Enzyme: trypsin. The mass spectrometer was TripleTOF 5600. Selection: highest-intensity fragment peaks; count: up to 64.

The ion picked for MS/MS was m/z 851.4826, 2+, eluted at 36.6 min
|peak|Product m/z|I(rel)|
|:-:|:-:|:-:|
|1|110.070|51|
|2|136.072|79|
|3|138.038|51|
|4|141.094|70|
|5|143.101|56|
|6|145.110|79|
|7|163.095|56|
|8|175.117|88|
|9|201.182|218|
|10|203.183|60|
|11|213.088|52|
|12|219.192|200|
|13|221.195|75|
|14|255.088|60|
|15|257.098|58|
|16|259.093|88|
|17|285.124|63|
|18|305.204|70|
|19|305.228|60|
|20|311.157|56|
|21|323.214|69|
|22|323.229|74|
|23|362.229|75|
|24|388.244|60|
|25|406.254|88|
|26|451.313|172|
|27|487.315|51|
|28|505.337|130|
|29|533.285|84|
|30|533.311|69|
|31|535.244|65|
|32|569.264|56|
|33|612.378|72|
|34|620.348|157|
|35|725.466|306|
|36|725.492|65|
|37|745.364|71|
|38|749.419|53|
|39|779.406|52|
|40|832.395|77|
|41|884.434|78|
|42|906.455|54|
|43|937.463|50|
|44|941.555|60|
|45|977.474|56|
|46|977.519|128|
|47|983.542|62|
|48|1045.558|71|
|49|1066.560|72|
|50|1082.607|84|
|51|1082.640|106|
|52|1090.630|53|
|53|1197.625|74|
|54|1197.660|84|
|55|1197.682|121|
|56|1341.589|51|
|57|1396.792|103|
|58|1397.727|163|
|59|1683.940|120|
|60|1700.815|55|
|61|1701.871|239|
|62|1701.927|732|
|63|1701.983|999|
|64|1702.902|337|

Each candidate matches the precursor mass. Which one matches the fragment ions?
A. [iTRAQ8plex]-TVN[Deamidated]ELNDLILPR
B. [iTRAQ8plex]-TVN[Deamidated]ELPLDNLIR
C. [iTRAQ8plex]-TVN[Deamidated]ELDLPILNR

Option C. Ion types: b and y; matched: 6 for A, 6 for B and 9 for C.

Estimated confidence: confident
Ion assignments: 175.117 [y1] | 406.254 [b1] | 487.315 [b2-18] | 505.337 [b2] | 533.311 [y9-17^2] | 612.378 [y5] | 620.348 [b3] | 725.466 [y6] | 977.519 [b6] | 1082.607 [y9] | 1197.660 [y10] | 1396.792 [b10-17]